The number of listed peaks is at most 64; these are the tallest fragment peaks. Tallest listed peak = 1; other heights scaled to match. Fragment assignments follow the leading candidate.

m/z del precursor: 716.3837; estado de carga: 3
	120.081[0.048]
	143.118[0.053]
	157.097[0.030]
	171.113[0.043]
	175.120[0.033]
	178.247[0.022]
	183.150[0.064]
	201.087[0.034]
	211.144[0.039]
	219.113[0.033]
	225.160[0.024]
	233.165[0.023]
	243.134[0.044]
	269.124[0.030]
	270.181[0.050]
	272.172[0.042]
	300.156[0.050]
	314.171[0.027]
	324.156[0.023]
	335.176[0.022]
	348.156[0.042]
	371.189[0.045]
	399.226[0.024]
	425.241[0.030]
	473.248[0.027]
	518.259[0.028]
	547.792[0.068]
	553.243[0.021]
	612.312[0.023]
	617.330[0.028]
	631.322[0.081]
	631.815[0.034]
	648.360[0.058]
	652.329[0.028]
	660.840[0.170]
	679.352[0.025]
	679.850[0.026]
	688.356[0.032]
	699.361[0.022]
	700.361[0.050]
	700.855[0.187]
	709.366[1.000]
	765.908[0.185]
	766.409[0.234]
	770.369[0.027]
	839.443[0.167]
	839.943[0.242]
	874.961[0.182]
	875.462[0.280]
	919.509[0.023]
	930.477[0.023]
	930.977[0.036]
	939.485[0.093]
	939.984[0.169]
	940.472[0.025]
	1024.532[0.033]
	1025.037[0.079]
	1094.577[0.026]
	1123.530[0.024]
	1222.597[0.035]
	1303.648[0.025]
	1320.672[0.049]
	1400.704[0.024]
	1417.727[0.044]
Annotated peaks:
175.120	y1 +R
272.172	y2 +P
648.360	y5 +GYR
1094.577	y9
547.792	y9^2
612.312	y10^2 +E
1320.672	y11 +P
660.840	y11^2
1417.727	y12 +P
709.366	y12^2
765.908	y13^2 +L
839.443	y14^2 +F
874.961	y15^2 +A
939.485	y16^2 +E
1024.532	y18^2 +GL
157.097	b2 +VG
270.181	b3 +L
399.226	b4 +E
617.330	b6 +AF
1303.648	y11-17
652.329	y11-17^2
1400.704	y12-17
700.361	y12-18^2
700.855	y12-17^2
930.477	y16-18^2
930.977	y16-17^2
143.118	int. GL-28
171.113	int. GL
183.150	int. LP-28
201.087	int. EA
211.144	int. LP
219.113	int. AF
243.134	int. LE
300.156	int. GLE
314.171	int. LEA
324.156	int. PPE
348.156	int. EAF
120.081	F immonium
766.409	y13^2+i
839.943	y14^2+i
875.462	y15^2+i
939.984	y16^2+i
1025.037	y18^2+i
Proposed sequence: VGLEAFLPPEGFLEGYRPR (prob. 99%)
PTMs: none
Monoisotopic mass: 2146.1211 Da
Mass error: +3.8 ppm
Share of listed intensity explained: 87%
Cleavages seen: 13 of 18
Residues whose order the peaks leave open: G11-E14, G15-R17

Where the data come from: This one is from Moorella thermoacetica ATCC 39073. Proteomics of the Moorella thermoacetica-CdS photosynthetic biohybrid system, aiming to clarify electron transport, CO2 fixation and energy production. Proteins were digested with trypsin. The instrument in this experiment was Orbitrap Fusion Lumos; ions were fragmented by HCD.